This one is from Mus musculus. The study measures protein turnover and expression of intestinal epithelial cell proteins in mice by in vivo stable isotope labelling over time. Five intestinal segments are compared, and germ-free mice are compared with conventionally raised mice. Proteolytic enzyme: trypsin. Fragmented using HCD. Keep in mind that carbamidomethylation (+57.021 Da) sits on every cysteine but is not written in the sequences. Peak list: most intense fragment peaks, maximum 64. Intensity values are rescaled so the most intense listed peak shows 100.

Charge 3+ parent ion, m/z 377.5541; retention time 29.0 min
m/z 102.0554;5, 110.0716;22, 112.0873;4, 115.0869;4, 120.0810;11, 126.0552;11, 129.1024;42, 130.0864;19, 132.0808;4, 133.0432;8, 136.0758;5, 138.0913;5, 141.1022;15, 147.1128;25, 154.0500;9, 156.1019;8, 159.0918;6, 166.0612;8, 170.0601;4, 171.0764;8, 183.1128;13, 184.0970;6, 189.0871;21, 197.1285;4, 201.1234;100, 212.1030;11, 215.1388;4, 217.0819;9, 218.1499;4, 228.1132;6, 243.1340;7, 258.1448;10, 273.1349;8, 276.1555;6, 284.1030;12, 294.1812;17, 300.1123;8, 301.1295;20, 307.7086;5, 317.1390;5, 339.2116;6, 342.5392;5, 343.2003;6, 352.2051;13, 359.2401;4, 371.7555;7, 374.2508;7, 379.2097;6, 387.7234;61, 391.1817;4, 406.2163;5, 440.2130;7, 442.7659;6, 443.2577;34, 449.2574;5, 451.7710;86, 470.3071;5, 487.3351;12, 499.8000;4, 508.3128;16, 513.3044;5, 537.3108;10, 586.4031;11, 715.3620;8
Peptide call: DLCRVLRAK
Match confidence: 99%
Mods: only the fixed ones
Formula: C47H87N17O13S
Theoretical neutral mass: 1129.6390 Da
Precursor mass error: +1.3 ppm
Share of listed intensity explained: 47%
Bonds covered: 8 of 8
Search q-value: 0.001
Source protein: Ribonuclease inhibitor (Rnh1, Q91VI7)
Protein positions: 270-278
Taxon: Mus musculus
Order not shown by the fragments: none
Fragment annotation:
112.0873,R-NH3 immonium
129.1024,y1-H2O
130.0864,y1-NH3
133.0432,C(cam) immonium
147.1128,y1
201.1234,a2
218.1499,y2
317.1390,int. CR
339.2116,y8(3+)
371.7555,y6(2+)
374.2508,y3
443.2577,y7-NH3(2+)
451.7710,y7(2+)
470.3071,y4-NH3
487.3351,y4
499.8000,y8-NH3(2+)
508.3128,y8(2+)
586.4031,y5